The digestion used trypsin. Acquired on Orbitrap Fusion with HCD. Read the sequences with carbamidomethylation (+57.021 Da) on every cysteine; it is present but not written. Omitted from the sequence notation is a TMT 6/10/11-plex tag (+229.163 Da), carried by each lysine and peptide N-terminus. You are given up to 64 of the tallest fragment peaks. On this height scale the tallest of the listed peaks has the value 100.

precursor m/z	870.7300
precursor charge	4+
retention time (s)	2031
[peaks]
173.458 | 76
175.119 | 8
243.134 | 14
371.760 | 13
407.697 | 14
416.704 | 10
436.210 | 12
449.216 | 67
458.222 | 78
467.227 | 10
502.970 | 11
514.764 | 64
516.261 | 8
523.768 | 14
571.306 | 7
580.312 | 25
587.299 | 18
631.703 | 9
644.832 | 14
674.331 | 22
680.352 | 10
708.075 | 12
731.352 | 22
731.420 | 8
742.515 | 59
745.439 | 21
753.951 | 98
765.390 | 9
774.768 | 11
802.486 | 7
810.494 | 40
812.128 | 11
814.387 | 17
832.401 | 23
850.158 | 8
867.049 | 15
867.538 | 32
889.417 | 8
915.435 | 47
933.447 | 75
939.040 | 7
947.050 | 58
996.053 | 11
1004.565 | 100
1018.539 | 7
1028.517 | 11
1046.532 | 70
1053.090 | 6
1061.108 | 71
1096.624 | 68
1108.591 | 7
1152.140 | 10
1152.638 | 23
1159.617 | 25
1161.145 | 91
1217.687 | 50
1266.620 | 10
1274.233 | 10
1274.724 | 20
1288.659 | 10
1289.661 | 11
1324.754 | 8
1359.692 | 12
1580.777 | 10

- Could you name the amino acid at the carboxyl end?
  Arginine (R).

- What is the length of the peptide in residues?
  Peptide length = 28 residues.

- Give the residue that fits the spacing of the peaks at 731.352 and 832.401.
  Here the gap is 101.049, a match for threonine (T) with its residue mass of 101.048.

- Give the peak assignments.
  y1 = 175.119; int. LE = 243.134; y4++ = 371.760; y11+++ = 502.970; b3 = 516.261; b4 = 587.299; y14+++ = 631.703; b5 = 674.331; b6 = 731.352; y17+++ = 731.420; y4 = 742.515; y11-NH3++ = 745.439; y11++ = 753.951; y12++ = 810.494; y19+++ = 812.128; b7-H2O = 814.387; b7 = 832.401; b8-H2O = 915.435; b8 = 933.447; y14++ = 947.050; y15-NH3++ = 996.053; y15++ = 1004.565; a9 = 1018.539; b9-H2O = 1028.517; b9 = 1046.532; y16++ = 1061.108; y17++ = 1096.624; y18-H2O++ = 1152.140; y18-NH3++ = 1152.638; b10 = 1159.617; y18++ = 1161.145; y19++ = 1217.687; y20++ = 1274.233; y20++ M+1 = 1274.724; b11 = 1288.659; b11 M+1 = 1289.661; y21++ = 1324.754; b12 = 1359.692

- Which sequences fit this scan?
  - DGNASGTTLLEALDCILPPTRPTDKPLR (99%)